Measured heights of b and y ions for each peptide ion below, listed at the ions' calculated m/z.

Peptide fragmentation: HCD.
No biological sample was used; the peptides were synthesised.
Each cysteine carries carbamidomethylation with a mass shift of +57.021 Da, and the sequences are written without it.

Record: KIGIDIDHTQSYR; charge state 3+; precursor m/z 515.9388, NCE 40
175.119;472 <y1>
242.186;91 <b2>
299.208;36 <b3>
338.182;127 <y2>
396.193;345 <y6(2+)>
425.214;309 <y3>
453.707;127 <y7(2+)>
510.249;127 <y8(2+)>
527.319;91 <b5>
553.273;454 <y4>
567.762;309 <y9(2+)>
652.815;236 <y11(2+)>
654.321;999 <y5>
755.430;109 <b7>
791.379;890 <y6>
906.406;690 <y7>
1019.490;182 <y8>
1134.517;327 <y9>

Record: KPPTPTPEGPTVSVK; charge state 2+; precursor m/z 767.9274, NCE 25
147.113;50 <y1>
226.155;90 <b2>
246.181;30 <y2>
333.213;60 <y3>
424.255;80 <b4>
432.282;10 <y4>
556.303;20 <y11(2+)>
622.356;30 <b6>
645.340;20 <b13(2+)>
655.354;50 <y13(2+)>
687.404;40 <y7>
694.875;60 <b14(2+)>
703.880;999 <y14(2+)>
848.451;30 <b8>
913.499;50 <y9>
1103.573;20 <b11>
1111.599;130 <y11>
1202.642;50 <b12>
1212.647;30 <y12>
1289.674;30 <b13>
1309.700;200 <y13>
1388.742;50 <b14>
1406.753;20 <y14>

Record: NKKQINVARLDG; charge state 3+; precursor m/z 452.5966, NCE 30
186.124;40 <b3(2+)>
191.066;40 <y2>
243.145;30 <b2>
250.153;20 <b4(2+)>
304.150;10 <y3>
306.695;60 <b5(2+)>
315.682;40 <y6(2+)>
363.716;40 <b6(2+)>
371.240;40 <b3>
372.704;10 <y7(2+)>
413.251;40 <b7(2+)>
460.251;130 <y4>
493.275;10 <y9(2+)>
499.299;80 <b4>
526.820;30 <b9(2+)>
531.289;999 <y5>
557.322;270 <y10(2+)>
583.362;10 <b10(2+)>
612.383;110 <b5>
621.370;190 <y11(2+)>
630.357;599 <y6>
726.426;30 <b6>
744.400;370 <y7>
857.484;70 <y8>
985.543;70 <y9>

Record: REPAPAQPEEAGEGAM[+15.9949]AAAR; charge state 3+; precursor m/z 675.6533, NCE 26
175.119;30 <y1>
246.156;60 <y2>
276.150;100 <b5(2+)>
286.151;30 <b2>
311.669;70 <b6(2+)>
317.193;40 <y3>
332.166;20 <y7(2+)>
375.698;100 <b7(2+)>
388.230;60 <y4>
396.687;20 <y8(2+)>
424.225;20 <b8(2+)>
425.198;50 <y9(2+)>
454.241;240 <b4>
460.716;30 <y10(2+)>
488.746;40 <b9(2+)>
525.238;20 <y11(2+)>
535.266;70 <y5>
553.267;150 <b10(2+)>
588.786;130 <b11(2+)>
606.303;90 <y6>
617.297;70 <b12(2+)>
622.331;170 <b6>
638.285;629 <y13(2+)>
663.324;300 <y7>
681.818;70 <b13(2+)>
702.315;10 <y14(2+)>
710.329;30 <b14(2+)>
745.847;30 <b15(2+)>
750.389;999 <b7>
786.360;50 <y16(2+)>
792.367;100 <y8>
819.365;20 <b16(2+)>
849.388;380 <y9>
854.883;20 <b17(2+)>
890.402;30 <b18(2+)>
920.425;180 <y10>
976.485;50 <b9>
1049.468;120 <y11>
1105.527;60 <b10>
1176.564;30 <b11>
1178.511;20 <y12>
1233.586;20 <b12>
1275.563;170 <y13>

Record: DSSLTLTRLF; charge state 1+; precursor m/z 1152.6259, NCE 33
279.170;30 <y2>
290.098;50 <b3>
403.182;60 <b4>
435.271;70 <y3>
504.230;170 <b5>
536.319;60 <y4>
617.314;50 <b6>
649.403;50 <y5>
718.362;50 <b7>
750.451;40 <y6>
863.535;30 <y7>
874.463;330 <b8>
950.567;40 <y8>
987.547;120 <b9>
1037.599;999 <y9>

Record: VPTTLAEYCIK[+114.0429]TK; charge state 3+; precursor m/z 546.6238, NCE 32
147.113;220 <y1>
197.128;100 <b2>
248.160;260 <y2>
298.176;80 <b3>
382.210;100 <y5(2+)>
463.742;150 <y6(2+)>
490.298;999 <y3>
512.308;190 <b5>
583.345;260 <b6>
603.382;889 <y4>
712.388;559 <b7>
721.371;50 <y11(2+)>
746.379;90 <b12(2+)>
763.413;829 <y5>
769.898;80 <y12(2+)>
875.451;130 <b8>
926.476;390 <y6>
1055.519;170 <y7>
1126.556;150 <y8>